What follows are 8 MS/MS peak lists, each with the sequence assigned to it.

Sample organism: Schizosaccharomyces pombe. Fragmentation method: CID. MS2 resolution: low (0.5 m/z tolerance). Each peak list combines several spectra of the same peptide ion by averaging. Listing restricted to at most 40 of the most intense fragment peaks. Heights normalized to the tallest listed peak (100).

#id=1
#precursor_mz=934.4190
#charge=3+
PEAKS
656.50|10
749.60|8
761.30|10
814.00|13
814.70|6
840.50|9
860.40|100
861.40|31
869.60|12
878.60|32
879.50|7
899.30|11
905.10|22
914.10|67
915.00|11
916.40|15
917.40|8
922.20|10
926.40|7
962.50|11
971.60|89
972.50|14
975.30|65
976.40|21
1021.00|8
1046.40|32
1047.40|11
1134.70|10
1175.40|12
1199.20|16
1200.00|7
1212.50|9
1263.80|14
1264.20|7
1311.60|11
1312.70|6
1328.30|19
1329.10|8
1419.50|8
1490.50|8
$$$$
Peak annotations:
860.40: y7+
975.30: y8+
1046.40: y9+
1175.40: y10+
1419.50: y12+
1490.50: y13+
922.20: y17++
1021.00: y19++
761.30: b6+
1212.50: b11+
1311.60: b12+
656.50: b12++
749.60: b14++
814.00: b15++
878.60: b16++
914.10: b17++
971.60: b18++
1134.70: b21++
1199.20: b22++
1263.80: b23++
1328.30: b24++
869.60: b16-H2O++
905.10: b17-H2O++
962.50: b18-H2O++
861.40: y7+ isotope
976.40: y8+ isotope
1047.40: y9+ isotope
1312.70: b12+ isotope
What it could be: {"YAELHFPTGPVVADEEADPNDEEEK": "secure"}

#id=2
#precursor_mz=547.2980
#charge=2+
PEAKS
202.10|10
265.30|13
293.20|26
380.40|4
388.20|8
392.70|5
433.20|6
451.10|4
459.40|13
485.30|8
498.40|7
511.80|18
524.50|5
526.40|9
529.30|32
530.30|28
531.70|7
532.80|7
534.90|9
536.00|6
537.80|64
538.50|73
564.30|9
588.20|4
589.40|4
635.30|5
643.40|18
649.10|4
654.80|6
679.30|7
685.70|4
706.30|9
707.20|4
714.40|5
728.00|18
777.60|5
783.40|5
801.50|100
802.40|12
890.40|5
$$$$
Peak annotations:
388.20: y4+
459.40: y5+
530.30: y6+
643.40: y7+
714.40: y8+
801.50: y9+
293.20: b2+
451.10: b4+
564.30: b5+
635.30: b6+
706.30: b7+
890.40: b9+
783.40: y9-H2O+
433.20: b4-H2O+
538.50: p-H2O++
707.20: b7+ isotope
802.40: y9+ isotope
What it could be: {"YESAIAAALGK": "secure"}

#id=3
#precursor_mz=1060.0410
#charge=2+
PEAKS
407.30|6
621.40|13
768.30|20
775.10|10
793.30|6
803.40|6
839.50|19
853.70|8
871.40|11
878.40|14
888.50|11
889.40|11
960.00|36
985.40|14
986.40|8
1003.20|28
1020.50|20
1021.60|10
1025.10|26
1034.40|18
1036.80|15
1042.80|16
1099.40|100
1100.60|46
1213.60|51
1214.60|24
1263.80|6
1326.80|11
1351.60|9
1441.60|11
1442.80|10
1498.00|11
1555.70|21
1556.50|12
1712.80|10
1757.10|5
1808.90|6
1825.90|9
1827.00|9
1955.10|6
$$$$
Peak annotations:
407.30: y3+
621.40: y5+
768.30: y6+
839.50: y7+
1099.40: y9+
1213.60: y10+
1326.80: y11+
1441.60: y12+
1555.70: y13+
960.00: y16++
793.30: b7+
1020.50: b9+
1351.60: b12+
1712.80: b15+
1825.90: b16+
985.40: y8-NH3+
888.50: b8-H2O+
1263.80: b11-NH3+
1808.90: b16-NH3+
1955.10: b17-H2O+
878.40: a8+ or y15++
986.40: y8-NH3+ isotope
1021.60: b9+ isotope
1100.60: y9+ isotope
1214.60: y10+ isotope
1556.50: y13+ isotope
1827.00: b16+ isotope
What it could be: {"TVYSLNDLNPYAFDVLFK": "secure"}

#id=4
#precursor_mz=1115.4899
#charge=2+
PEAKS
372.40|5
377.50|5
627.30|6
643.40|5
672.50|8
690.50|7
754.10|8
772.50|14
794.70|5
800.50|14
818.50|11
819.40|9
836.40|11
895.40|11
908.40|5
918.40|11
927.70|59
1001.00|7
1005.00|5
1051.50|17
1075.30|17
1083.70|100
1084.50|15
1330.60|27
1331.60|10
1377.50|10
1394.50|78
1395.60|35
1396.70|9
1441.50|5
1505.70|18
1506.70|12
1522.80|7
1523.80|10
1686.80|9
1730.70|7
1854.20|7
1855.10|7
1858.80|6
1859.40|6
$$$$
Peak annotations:
372.40: y3+
794.70: y6+
908.40: y7+
1394.50: y11+
1522.80: y12+
927.70: y15++
1001.00: y16++
836.40: b8+
1730.70: b15+
1858.80: b16+
1377.50: y11-NH3+
1505.70: y12-NH3+
690.50: b7-H2O+
818.50: b8-H2O+
1395.60: y11+ isotope
1506.70: y12-NH3+ isotope
What it could be: {"TGAM[+15.9949]PAYQPQM[+15.9949]NNFM[+15.9949]QPQK": "probable"}

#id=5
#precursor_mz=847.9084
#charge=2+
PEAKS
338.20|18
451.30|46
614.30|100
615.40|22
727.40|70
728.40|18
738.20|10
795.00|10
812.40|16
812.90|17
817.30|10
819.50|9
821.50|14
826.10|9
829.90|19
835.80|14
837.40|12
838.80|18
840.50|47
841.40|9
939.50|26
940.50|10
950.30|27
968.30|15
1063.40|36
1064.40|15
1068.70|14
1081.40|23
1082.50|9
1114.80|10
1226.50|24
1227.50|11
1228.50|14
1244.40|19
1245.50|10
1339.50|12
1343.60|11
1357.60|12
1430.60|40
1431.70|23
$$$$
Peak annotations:
338.20: y2+
451.30: y3+
614.30: y4+
727.40: y5+
840.50: y6+
939.50: y7+
1068.70: y8+
1228.50: y9+
1343.60: y10+
1430.60: y11+
968.30: b8+
1081.40: b9+
1244.40: b10+
1357.60: b11+
738.20: b6-H2O+
837.40: b7-H2O+
950.30: b8-H2O+
1063.40: b9-H2O+
1226.50: b10-H2O+
1339.50: b11-H2O+
838.80: p-H2O++
615.40: y4+ isotope
728.40: y5+ isotope
841.40: y6+ isotope
940.50: y7+ isotope
1064.40: b9-H2O+ isotope
1082.50: b9+ isotope
1227.50: b10-H2O+ isotope
1245.50: b10+ isotope
1431.70: y11+ isotope
What it could be: {"TYSDC[+57.0215]EVILYLYR": "secure"}

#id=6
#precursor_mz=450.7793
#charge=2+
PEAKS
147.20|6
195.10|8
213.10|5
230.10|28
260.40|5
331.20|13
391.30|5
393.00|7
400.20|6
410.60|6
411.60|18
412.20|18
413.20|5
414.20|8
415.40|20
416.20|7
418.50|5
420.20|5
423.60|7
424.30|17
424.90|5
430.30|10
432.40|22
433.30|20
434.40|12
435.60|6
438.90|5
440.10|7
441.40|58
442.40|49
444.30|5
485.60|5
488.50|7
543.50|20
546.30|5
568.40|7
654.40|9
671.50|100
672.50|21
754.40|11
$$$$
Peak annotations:
147.20: y1+
331.20: y3+
430.30: y4+
543.50: y5+
671.50: y6+
400.20: y7++
230.10: b2+
754.40: b7+
654.40: y6-NH3+
213.10: b2-NH3+
441.40: p-H2O++
672.50: y6+ isotope
What it could be: {"TQQIVAIK": "secure"}

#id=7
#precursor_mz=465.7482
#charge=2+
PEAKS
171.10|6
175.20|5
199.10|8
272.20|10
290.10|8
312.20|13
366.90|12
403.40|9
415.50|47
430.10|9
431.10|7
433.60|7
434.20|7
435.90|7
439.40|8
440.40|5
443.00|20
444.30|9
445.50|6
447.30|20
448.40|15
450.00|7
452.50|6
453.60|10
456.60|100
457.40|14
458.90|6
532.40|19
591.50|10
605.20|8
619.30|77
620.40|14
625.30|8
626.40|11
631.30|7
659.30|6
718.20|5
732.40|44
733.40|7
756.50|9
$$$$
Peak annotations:
175.20: y1+
290.10: y2+
532.40: y4+
619.30: y5+
732.40: y6+
366.90: y6++
415.50: y7++
199.10: b2+
312.20: b3+
756.50: b7+
272.20: y2-H2O+
171.10: a2+
456.60: p-H2O++
620.40: y5+ isotope
733.40: y6+ isotope
What it could be: {"TPISELDR": "secure"}

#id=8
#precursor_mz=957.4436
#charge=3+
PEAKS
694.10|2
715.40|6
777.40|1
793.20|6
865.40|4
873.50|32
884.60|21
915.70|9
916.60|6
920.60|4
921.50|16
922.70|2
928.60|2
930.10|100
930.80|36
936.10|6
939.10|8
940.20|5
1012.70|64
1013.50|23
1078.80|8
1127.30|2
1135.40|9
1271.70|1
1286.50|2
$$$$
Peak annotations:
715.40: y6+
915.70: y8+
1012.70: y9+
777.40: b6+
873.50: b14++
930.10: b15++
1078.80: b18++
1135.40: b19++
916.60: y8+ isotope
What it could be: {"YTHNFNNEHLDEAC[+57.0215]IPSLNPDTLR": "probable"}